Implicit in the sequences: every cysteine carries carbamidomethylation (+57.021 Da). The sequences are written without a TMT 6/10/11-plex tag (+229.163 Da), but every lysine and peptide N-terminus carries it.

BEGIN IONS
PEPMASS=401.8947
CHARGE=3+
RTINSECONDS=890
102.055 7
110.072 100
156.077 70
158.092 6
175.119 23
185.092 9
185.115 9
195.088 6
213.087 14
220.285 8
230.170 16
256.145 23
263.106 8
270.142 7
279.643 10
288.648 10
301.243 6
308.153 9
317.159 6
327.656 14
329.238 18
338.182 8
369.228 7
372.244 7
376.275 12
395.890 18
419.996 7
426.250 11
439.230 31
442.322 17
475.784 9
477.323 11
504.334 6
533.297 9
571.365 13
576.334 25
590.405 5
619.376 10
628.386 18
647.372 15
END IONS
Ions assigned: {"175.119": "y1 +R", "338.182": "y2 +Y", "439.230": "y3 +T", "288.648": "y4^2 +H", "317.159": "y5^2 +G", "329.238": "b1 +V", "442.322": "b2 +L", "571.365": "b3 +E", "628.386": "b4 +G", "158.092": "y1-NH3", "279.643": "y4-H2O^2", "308.153": "y5-H2O^2", "301.243": "a1", "395.890": "prec-H2O^3", "195.088": "int. GH", "102.055": "E immonium", "110.072": "H immonium", "230.170": "whole tag"}
First choice: VLEGHTYR (confident)
Mods: only the fixed ones; Calculated monoisotopic mass: 1202.6611 Da; Precursor mass error: +1.0 ppm; Intensity explained: 52%; Bonds covered: 7 of 7

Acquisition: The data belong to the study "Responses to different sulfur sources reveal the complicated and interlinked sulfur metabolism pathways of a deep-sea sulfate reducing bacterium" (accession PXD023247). The sample was taken from Oceanidesulfovibrio marinus. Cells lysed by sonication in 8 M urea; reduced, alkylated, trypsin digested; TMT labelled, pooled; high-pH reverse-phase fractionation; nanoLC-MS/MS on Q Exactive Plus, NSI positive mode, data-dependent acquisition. Sample details: run type: fraction series; strain: CS1; material: cells. The protease used was trypsin. Fragment spectra were generated by HCD and measured on Q Exactive Plus.